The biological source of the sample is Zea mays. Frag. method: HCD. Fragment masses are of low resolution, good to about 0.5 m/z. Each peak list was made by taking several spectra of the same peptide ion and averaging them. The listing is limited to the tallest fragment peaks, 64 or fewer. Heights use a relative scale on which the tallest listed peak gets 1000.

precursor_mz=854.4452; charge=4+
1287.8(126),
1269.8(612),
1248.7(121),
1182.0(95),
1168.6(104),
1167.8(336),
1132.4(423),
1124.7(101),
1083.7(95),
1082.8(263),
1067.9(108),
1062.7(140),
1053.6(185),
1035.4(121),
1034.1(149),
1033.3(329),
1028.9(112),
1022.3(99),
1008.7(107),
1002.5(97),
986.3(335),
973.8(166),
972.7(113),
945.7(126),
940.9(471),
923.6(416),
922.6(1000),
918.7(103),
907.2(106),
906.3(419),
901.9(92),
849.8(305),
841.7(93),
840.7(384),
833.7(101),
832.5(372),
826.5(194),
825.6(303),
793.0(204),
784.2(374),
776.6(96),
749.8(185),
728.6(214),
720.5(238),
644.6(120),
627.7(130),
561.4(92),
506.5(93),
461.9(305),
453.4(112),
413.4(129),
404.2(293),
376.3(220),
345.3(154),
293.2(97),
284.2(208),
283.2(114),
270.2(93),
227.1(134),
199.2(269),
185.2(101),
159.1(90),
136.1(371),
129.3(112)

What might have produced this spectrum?
LLEHAGVPGHIYPLSLLC(cam)YEVMPPPQQVEK
Reliability: high

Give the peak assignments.
136.1 -> immonium Y | 199.2 -> a2 | 227.1 -> b2 | 413.4 -> y7 2+ | 461.9 -> y8 2+ | 506.5 -> b10 2+ | 644.6 -> b12 2+ | 720.5 -> b7 | 728.6 -> y6 | 749.8 -> b14 2+ | 784.2 -> b15-H2O 2+ | 793.0 -> b15 2+ | 825.6 -> y7 | 826.5 -> y7 M+1 | 840.7 -> b16-H2O 2+ | 849.8 -> b16 2+ | 906.3 -> b17 2+ | 922.6 -> y8 | 923.6 -> y8 M+1 | 986.3 -> b18 2+ | 1053.6 -> y9 | 1067.9 -> b19 2+ | 1124.7 -> b11 | 1132.4 -> b20 2+ | 1182.0 -> b21 2+ | 1269.8 -> b12-H2O | 1287.8 -> b12

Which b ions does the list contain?
b2, b7, b10, b11, b12, b14, b15, b16, b17, b18, b19, b20 and b21.

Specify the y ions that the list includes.
y6, y7, y8 and y9.